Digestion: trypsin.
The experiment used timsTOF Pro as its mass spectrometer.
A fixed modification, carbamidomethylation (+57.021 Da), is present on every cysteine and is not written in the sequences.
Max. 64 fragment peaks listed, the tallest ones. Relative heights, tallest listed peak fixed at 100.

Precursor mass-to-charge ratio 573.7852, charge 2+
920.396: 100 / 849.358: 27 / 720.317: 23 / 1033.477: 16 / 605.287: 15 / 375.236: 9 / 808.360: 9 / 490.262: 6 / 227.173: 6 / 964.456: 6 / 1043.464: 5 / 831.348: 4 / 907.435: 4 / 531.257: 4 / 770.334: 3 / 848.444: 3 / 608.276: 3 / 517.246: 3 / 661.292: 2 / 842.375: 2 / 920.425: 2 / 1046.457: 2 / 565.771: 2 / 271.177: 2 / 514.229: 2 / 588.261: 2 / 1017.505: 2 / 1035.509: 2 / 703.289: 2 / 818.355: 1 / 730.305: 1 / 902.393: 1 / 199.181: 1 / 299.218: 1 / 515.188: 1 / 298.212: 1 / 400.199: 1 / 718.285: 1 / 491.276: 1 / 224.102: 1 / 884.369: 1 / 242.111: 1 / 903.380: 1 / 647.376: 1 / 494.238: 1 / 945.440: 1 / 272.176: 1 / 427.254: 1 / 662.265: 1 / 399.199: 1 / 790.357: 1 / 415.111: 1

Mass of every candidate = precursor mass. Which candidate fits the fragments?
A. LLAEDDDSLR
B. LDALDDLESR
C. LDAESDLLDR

A - LLAEDDDSLR. Matched ions (b and y): 11 for A, 2 for B and 2 for C.

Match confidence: confident, 99%
Marked peaks: 920.40 = y8, 849.36 = y7, 720.32 = y6, 1033.48 = y9, 605.29 = y5, 375.24 = y3, 490.26 = y4, 227.17 = b2, 831.35 = y7-H2O, 517.25 = y9 2+, 271.18 = y2-NH3, 588.26 = y5-NH3, 703.29 = y6-NH3, 902.39 = y8-H2O, 199.18 = a2, 298.21 = b3, 903.38 = y8-NH3, 427.25 = b4